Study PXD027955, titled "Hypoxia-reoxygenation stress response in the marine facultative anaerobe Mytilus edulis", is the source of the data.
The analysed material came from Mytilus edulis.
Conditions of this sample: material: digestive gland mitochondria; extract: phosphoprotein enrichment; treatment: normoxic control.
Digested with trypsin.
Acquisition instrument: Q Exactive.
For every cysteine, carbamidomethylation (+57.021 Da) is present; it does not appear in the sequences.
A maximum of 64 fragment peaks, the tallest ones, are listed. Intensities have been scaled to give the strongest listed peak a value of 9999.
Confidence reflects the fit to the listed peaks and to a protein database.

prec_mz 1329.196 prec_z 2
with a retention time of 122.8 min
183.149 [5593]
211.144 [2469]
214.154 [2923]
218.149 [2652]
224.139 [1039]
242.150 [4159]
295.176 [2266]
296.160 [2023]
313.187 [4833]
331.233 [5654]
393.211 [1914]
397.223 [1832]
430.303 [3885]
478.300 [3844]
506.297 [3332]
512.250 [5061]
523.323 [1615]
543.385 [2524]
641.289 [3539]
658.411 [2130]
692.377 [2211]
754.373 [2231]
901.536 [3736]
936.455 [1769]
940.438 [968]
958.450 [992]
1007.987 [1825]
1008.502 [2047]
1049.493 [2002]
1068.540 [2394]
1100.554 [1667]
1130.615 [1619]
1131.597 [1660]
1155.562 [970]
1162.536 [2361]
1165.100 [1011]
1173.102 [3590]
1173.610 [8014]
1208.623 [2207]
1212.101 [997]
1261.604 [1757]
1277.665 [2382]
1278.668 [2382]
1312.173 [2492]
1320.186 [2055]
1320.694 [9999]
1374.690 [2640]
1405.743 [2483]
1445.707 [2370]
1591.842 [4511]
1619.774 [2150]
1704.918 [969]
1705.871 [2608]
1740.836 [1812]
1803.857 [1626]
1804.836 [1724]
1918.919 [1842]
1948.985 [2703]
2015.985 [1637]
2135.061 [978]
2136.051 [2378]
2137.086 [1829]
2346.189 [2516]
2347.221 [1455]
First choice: QLAPIWDELGEKFNDKDDIVIAK
Estimated confidence: confident
Could also be: none in contention
Modified residues: none | Explained intensity: 64% | Source protein: Protein disulfide-isomerase (MEDL_49254, A0A8S3TYR7) | Organism: Mytilus edulis | Neutral mass: 2656.377 Da | Order not fixed by the main ion series: Q1-L2, P4-I5, D7-E8, G10-K12, N14-D15, K16-D17, A22-K23
Peak assignments:
183.149: PI-28 internal
211.144: PI internal
214.154: a2
218.149: y2
224.139: b2-18
242.150: b2
295.176: b3-18
296.160: b3-17
313.187: b3
331.233: y3
393.211: b4-17
397.223: PIW internal
430.303: y4
506.297: b5-17
512.250: PIWD internal
523.323: b5
543.385: y5
641.289: PIWDE internal
658.411: y6
692.377: b6-17
754.373: PIWDEL internal
901.536: y8
936.455: b8-17
1049.493: b18-17^2+
1130.615: y10
1155.562: b20-17^2+
1173.102: y20^2+
1173.610: y20^2+ iso1
1208.623: y21^2+
1212.101: b21-17^2+
1277.665: y11
1278.668: y11 iso1
1320.186: parent-18^2+
1591.842: y14
1704.918: y15
1948.985: y17
2135.061: y18
2136.051: y18 iso1